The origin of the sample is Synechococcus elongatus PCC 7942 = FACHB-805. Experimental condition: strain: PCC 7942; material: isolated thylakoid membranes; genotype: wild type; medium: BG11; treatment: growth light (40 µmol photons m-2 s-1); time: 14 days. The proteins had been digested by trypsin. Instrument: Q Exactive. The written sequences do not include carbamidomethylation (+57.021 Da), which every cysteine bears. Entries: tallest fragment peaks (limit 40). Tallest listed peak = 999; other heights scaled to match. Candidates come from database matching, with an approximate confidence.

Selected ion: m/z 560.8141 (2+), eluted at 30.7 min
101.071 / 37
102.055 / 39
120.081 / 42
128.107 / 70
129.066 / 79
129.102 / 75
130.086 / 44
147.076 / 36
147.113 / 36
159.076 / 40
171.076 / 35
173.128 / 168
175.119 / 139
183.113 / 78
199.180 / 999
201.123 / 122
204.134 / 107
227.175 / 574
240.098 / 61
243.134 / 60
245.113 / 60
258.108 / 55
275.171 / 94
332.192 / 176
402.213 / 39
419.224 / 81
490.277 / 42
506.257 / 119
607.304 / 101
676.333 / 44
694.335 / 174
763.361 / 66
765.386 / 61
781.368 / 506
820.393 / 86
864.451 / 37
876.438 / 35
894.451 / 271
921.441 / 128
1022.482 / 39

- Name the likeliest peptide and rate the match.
  1) LLISSTSSGAGK (99%)

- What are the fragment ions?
  147.113 = y1 +K, 204.134 = y2 +G, 275.171 = y3 +A, 332.192 = y4 +G, 419.224 = y5 +S, 506.257 = y6 +S, 607.304 = y7 +T, 694.335 = y8 +S, 781.368 = y9 +S, 894.451 = y10 +I, 227.175 = b2 +LL, 129.102 = y1-H2O, 130.086 = y1-NH3, 763.361 = y9-H2O, 876.438 = y10-H2O, 199.180 = a2, 101.071 = int GA-CO, 129.066 = int GA, 173.128 = int IS-CO, 183.113 = int IS-H2O, 201.123 = int IS

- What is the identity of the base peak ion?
  Peak at m/z 199.180, assigned a2: the first 2 residues (LL), charge 1+, minus CO.

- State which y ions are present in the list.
  y1, y2, y3, y4, y5, y6, y7, y8, y9 and y10.